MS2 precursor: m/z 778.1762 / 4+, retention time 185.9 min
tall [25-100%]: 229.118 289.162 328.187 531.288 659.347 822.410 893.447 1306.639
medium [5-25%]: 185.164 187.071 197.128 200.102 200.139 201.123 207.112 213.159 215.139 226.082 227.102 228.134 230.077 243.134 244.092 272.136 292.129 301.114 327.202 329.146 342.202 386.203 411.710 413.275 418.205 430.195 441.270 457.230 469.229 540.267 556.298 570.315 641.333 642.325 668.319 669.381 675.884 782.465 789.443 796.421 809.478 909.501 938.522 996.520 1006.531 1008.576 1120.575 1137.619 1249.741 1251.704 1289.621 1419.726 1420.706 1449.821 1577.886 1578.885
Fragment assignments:
185.164: internal-VI-CO
187.071: internal-GE
200.102: internal-AQ
200.139: internal-NI-CO
201.123: a2+
213.159: internal-VI
215.139: internal-IE-CO
226.082: internal-EN-H2O
227.102: internal-PE
228.134: internal-NI
229.118: b2+
243.134: internal-IE
244.092: internal-EN
272.136: y2-NH3+
289.162: y2+
292.129: internal-YQ
301.114: internal-GEN
328.187: b3+
329.146: internal-EAQ
342.202: internal-VIE
411.710: y6++
413.275: a4+
418.205: y3+
441.270: b4+
457.230: internal-DVIE
469.229: internal-PEIE
531.288: y4+
540.267: internal-PEIEA
570.315: b5+
641.333: y5-H2O+
642.325: y5-NH3+
659.347: y5+
669.381: b6+
782.465: b7+
789.443: b14++
822.410: y6+
893.447: y7+
1006.531: y8+
1120.575: y9+
1249.741: b11+
1289.621: y11-NH3+
1306.639: y11+
1419.726: y12+
1449.821: b13+
1577.886: b14+
1578.885: b14+ isotope
Top candidate: IDVIEVIKPEIEAQLIGENIAYQLENR
Assignment confidence: 99%
Other possibilities: -
Formula: C139H229N35O45 | Monoisotopic mass: 3108.6707 Da | Explained intensity: 83% | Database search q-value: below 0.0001 | Protein: Small ribosomal subunit protein uS3 (rpsC, Q8KAH8) | Location: 103-129 | Organism: Chlorobaculum tepidum | Observed mass: 3108.676 Da

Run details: Biological source: Chlorobaculum tepidum TLS. The sample: material: whole cell lysate; time: 40 hours post incubation. Proteins were subjected to digestion with trypsin. Fragmentation by HCD.